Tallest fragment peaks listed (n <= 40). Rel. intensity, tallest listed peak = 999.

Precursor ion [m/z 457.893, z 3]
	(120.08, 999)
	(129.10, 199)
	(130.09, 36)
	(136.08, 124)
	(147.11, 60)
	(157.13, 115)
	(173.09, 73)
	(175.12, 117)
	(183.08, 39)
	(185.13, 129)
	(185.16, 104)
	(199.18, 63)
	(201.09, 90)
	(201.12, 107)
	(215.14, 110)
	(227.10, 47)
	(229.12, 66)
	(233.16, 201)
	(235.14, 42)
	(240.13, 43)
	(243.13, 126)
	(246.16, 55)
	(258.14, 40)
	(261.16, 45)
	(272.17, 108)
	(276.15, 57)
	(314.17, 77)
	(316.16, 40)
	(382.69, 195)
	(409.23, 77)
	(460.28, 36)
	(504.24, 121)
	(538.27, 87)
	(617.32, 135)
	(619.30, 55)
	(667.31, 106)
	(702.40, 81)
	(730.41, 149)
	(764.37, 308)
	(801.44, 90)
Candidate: FLEAFPEEHPR
Assignment confidence: 99%
Other possibilities: nothing close
Modifications: none | Formula: C64H90N16O18 | Calculated mass: 1370.6619 Da | Intensity explained: 60% | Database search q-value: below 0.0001 | Stretches of unproven order: F1-L2, E3-F5
Ion assignments:
| m/z | ion |
|---|---|
| 120.08 | F immonium |
| 173.09 | int. EA-CO |
| 175.12 | y1 |
| 183.08 | int. EA-H2O |
| 201.09 | int. EA |
| 215.14 | int. LE-CO |
| 227.10 | int. PE |
| 233.16 | a2 |
| 243.13 | int. LE |
| 261.16 | b2 |
| 272.17 | y2 |
| 314.17 | int. LEA |
| 316.16 | int. AFP |
| 382.69 | y6++ |
| 409.23 | y3 |
| 538.27 | y4 |
| 667.31 | y5 |
| 764.37 | y6 |
Further peaks fit a co-eluting peptide: LALLEEAR (2+, m/z 457.77): b2 185.13, y2 246.16, y4 504.24, y5 617.32, y6 730.41, y7 801.44

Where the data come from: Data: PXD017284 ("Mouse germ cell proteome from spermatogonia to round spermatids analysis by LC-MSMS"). Taxon: Mus musculus. The sample: material: male germ cells; time: round spermatids; fraction: fraction 1. Proteins were digested with trypsin. Peptides were fragmented with HCD and the spectra were recorded on Q Exactive HF.